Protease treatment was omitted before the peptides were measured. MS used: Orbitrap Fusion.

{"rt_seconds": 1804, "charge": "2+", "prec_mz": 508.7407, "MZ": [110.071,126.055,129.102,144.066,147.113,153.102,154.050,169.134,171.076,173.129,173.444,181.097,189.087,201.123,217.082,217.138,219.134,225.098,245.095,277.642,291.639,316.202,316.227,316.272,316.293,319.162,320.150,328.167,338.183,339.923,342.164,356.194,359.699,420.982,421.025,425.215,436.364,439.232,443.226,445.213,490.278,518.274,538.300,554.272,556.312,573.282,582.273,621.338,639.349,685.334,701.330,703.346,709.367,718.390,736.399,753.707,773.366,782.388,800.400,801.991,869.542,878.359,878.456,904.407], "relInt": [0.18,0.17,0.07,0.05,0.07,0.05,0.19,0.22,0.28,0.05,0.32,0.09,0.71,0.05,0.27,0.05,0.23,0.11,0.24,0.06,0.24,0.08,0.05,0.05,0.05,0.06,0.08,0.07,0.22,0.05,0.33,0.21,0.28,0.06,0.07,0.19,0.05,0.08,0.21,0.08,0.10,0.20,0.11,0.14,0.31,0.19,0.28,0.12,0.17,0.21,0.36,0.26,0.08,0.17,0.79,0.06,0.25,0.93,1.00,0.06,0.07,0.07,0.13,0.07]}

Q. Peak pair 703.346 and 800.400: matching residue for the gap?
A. Gap: 97.054 | Match: proline (P) | Residue mass: 97.053

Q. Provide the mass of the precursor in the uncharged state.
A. It is 1015.467 Da, since (m/z − 1.00728) × 2 gives that value.

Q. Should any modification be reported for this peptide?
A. Yes, modified as follows: oxidation on M4.

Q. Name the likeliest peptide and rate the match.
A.
  SEPM(+15.99)LSHTV - 0.99

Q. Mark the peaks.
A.
- 110.071: Imm-H
- 189.087: a_2
- 201.123: y_2-H2O
- 217.082: b_2
- 219.134: y_2
- 225.098: SH internal
- 245.095: PM(+15.99) internal
- 338.183: y_3-H2O
- 356.194: y_3
- 425.215: y_4-H2O
- 439.232: LSHT internal
- 443.226: y_4
- 445.213: PM(+15.99)LS internal
- 538.300: y_5-H2O
- 556.312: y_5
- 582.273: PM(+15.99)LSH internal
- 639.349: y_6-CH4SO
- 685.334: y_6-H2O
- 703.346: y_6
- 736.399: y_7-CH4SO
- 782.388: y_7-H2O
- 800.400: y_7

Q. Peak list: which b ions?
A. b2.